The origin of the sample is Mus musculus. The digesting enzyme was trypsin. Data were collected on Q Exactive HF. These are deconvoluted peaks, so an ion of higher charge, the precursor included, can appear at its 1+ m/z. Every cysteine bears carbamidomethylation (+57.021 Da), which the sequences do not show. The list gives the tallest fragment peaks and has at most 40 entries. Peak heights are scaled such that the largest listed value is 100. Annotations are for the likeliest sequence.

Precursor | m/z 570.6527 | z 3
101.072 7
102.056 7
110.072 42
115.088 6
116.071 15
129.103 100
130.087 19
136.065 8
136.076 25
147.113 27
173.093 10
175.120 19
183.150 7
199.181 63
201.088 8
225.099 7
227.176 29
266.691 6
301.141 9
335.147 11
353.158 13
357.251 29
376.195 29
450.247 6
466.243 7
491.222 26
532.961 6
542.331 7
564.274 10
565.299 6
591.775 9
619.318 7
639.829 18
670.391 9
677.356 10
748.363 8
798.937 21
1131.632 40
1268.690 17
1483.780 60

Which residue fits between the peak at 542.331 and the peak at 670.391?
Observed 128.060, residue mass 128.059, matched to glutamine (Q).

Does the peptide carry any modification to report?
Nope.

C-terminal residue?
It is lysine (K).

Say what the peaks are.
147.113 → y1 +K
357.251 → y3 +PI
542.331 → y5 +GQ
670.391 → y6 +Q
1131.632 → y10
1268.690 → y11 +H
1483.780 → y13 +SQ
798.937 → y14^2 +L
532.961 → y14^3
227.176 → b2 +IL
677.356 → b12^2
129.103 → y1-H2O
130.087 → y1-NH3
199.181 → a2
335.147 → SQH-H2O internal
353.158 → SQH internal
466.243 → LSQH internal
101.072 → Imm-Q
110.072 → Imm-H

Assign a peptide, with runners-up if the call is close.
ILSQHPNHLQGQPIK
Match probability: 99%
Other candidates: none close